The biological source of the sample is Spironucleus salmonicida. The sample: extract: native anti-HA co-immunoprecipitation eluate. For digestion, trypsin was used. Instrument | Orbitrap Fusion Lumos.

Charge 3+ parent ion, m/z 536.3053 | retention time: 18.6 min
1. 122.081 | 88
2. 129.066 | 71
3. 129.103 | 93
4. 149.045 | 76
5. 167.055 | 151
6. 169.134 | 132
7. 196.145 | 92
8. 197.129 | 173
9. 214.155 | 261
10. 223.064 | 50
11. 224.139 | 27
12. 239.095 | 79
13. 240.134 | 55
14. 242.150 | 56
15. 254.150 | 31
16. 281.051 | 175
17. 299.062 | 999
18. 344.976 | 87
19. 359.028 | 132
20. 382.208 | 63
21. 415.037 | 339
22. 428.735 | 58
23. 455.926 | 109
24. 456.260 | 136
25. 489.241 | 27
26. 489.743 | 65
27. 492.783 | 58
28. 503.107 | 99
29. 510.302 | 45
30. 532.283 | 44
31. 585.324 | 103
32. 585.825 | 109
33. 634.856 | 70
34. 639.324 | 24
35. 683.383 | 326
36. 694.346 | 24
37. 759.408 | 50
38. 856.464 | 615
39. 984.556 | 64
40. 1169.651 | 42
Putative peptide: QIPVGQKPGGLQQTR, probability 99%
Error: -0.6 ppm
Cleavages seen: 7 of 14
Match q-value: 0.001
Taxon: Spironucleus salmonicida
Observed mass: 1605.894 Da
Marked peaks:
1. 122.081 | 88 [unknown]
2. 129.066 | 71 [unknown]
3. 129.103 | 93 [unknown]
4. 149.045 | 76 [unknown]
5. 167.055 | 151 [unknown]
6. 169.134 | 132 [unknown]
7. 196.145 | 92 [unknown]
8. 197.129 | 173 [unknown]
9. 214.155 | 261 [a2]
10. 223.064 | 50 [unknown]
11. 224.139 | 27 [b2-H2O]
12. 239.095 | 79 [unknown]
13. 240.134 | 55 [unknown]
14. 242.150 | 56 [b2]
15. 254.150 | 31 [PVG internal]
16. 281.051 | 175 [unknown]
17. 299.062 | 999 [unknown]
18. 344.976 | 87 [unknown]
19. 359.028 | 132 [unknown]
20. 382.208 | 63 [PVGQ internal]
21. 415.037 | 339 [unknown]
22. 428.735 | 58 [y8++]
23. 455.926 | 109 [y13+++]
24. 456.260 | 136 [y13+++ 13C]
25. 489.241 | 27 [unknown]
26. 489.743 | 65 [unknown]
27. 492.783 | 58 [y9++]
28. 503.107 | 99 [unknown]
29. 510.302 | 45 [PVGQK internal]
30. 532.283 | 44 [y4]
31. 585.324 | 103 [y11++]
32. 585.825 | 109 [y11++ 13C]
33. 634.856 | 70 [y12++]
34. 639.324 | 24 [unknown]
35. 683.383 | 326 [y13++]
36. 694.346 | 24 [unknown]
37. 759.408 | 50 [y7]
38. 856.464 | 615 [y8]
39. 984.556 | 64 [y9]
40. 1169.651 | 42 [unknown]